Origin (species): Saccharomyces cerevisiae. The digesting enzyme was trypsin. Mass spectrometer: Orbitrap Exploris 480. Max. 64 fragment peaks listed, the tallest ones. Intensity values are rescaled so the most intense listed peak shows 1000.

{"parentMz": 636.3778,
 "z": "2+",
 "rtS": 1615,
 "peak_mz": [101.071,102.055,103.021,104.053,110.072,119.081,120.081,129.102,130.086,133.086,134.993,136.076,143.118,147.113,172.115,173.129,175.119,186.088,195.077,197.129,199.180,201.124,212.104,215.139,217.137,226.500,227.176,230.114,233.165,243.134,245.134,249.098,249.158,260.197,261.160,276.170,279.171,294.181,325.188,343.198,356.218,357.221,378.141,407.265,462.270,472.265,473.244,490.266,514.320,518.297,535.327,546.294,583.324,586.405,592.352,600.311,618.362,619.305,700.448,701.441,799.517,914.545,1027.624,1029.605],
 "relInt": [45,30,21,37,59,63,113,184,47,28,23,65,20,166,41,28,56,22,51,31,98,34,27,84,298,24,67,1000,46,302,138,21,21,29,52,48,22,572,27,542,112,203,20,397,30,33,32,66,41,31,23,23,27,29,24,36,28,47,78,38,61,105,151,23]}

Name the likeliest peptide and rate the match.
* MILDVNAVLKR [99%]

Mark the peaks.
y1 +R at 175.119 | y5 at 586.405 | y6 +N at 700.448 | y7 +V at 799.517 | y8 +D at 914.545 | y9 +L at 1027.624 | y9++ at 514.320 | b2 +MI at 245.134 | b4 +LD at 473.244 | a2 at 217.137 | imm M at 104.053